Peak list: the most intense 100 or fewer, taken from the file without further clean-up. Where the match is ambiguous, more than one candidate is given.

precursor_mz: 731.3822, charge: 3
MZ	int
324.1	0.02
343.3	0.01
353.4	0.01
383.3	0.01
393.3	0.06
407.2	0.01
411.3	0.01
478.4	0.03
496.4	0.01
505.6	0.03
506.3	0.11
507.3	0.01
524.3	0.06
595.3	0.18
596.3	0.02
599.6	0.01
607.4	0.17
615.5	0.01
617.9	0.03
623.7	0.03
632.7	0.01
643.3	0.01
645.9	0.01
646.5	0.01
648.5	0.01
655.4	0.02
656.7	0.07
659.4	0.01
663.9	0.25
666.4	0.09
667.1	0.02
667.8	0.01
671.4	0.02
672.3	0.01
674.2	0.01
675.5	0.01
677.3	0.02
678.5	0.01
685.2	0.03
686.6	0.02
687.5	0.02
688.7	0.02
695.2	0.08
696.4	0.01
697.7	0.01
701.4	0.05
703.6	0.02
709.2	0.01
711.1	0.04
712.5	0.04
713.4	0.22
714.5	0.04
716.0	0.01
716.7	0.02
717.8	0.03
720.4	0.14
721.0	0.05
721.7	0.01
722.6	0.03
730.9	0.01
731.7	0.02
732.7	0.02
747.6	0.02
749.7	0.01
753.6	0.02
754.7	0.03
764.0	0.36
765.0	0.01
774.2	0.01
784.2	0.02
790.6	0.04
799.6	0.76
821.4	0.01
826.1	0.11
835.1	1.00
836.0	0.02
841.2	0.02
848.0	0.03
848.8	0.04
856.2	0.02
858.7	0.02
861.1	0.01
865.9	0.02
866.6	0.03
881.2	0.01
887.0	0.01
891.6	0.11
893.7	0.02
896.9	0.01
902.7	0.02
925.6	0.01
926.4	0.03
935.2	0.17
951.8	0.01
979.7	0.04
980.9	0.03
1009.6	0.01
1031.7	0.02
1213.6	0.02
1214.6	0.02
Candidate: [Gln->pyro-Glu]-QLVSLAASLIPFLEHDDANR
Certainty: near certain, 99%
Mods: cyclisation to pyroglutamate on the N-terminus | Elemental formula: C98H154N26O31 | Calculated monoisotopic mass: 2191.1273 Da | Precursor mass error: -1.2 ppm | Neutral mass: 2191.125 Da | Order taken from the database: Q1-V3, P11-R20
Ions assigned: 607.4 y10(2+), 663.9 y11(2+), 720.4 y12(2+), 764.0 y13(2+), 799.6 y14(2+), 835.1 y15(2+), 891.6 y16(2+), 935.2 y17(2+), 524.3 b5, 595.3 b6, 666.4 b7, 753.6 b8, 866.6 b9, 979.7 b10, 826.1 y15-H2O(2+), 393.3 b4-H2O, 506.3 b5-H2O, 507.3 b5-H2O M+1, 596.3 b6 M+1

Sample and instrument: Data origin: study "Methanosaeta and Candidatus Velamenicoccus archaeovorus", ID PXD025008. Recorded for this sample: run type: fraction series; organism: Methanosaeta and Candidatus Velamenicoccus archaeovorus (enrichment culture); material: cells; medium: methanogenic medium with limonene as carbon source; fraction: gel slice 01. The peptides result from digestion with trypsin. The instrument in this experiment was LTQ Orbitrap Velos; ions were fragmented by CID. Fragment m/z values are accurate only to about 0.5.